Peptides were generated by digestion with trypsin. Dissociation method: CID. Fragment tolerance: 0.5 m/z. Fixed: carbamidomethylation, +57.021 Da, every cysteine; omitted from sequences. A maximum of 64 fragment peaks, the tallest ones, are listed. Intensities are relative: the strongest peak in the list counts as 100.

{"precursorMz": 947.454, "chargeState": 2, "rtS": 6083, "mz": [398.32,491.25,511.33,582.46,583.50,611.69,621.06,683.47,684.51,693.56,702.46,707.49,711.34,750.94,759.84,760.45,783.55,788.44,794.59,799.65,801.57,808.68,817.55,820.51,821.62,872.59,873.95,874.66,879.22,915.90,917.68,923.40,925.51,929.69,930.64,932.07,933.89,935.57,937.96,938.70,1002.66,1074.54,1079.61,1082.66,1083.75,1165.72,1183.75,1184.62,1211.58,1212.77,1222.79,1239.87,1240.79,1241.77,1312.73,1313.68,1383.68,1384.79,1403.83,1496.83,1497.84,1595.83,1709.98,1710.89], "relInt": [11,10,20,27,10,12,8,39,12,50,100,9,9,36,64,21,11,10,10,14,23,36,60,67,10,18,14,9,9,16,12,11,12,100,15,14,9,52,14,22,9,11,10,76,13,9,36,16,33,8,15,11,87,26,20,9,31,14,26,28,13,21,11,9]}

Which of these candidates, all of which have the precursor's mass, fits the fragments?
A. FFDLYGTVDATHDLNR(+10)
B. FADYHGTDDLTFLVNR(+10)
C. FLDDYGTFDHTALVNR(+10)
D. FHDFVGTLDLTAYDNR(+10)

C = FLDDYGTFDHTALVNR(+10).

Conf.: 99%
Peaks accounted for: y3 +VNR(+10) 398.32, y4 +L 511.33, y5 +A 582.46, y6 +T 683.47, y7 +H 820.51, y8 +D 935.57, y9 +F 1082.66, y10 +T 1183.75, y11 +G 1240.79, y11^2 621.06, y12 +Y 1403.83, y12^2 702.46, y13^2 +D 759.84, y14^2 +D 817.55, y15^2 +L 873.95, b4 491.25, b6 +YG 711.34, b9 +TFD 1074.54, b10 +H 1211.58, b11 +T 1312.73, b12 +A 1383.68, b13 +L 1496.83, b14 +V 1595.83, b15 +N 1709.98, y10-H2O 1165.72, precursor-H2O^2 938.70, y5 13C 583.50, y6 13C 684.51, y7 13C 821.62, y9 13C 1083.75, y10 13C 1184.62, b10 13C 1212.77, y11 13C 1241.77, b11 13C 1313.68, b12 13C 1384.79, b13 13C 1497.84, b15 13C 1710.89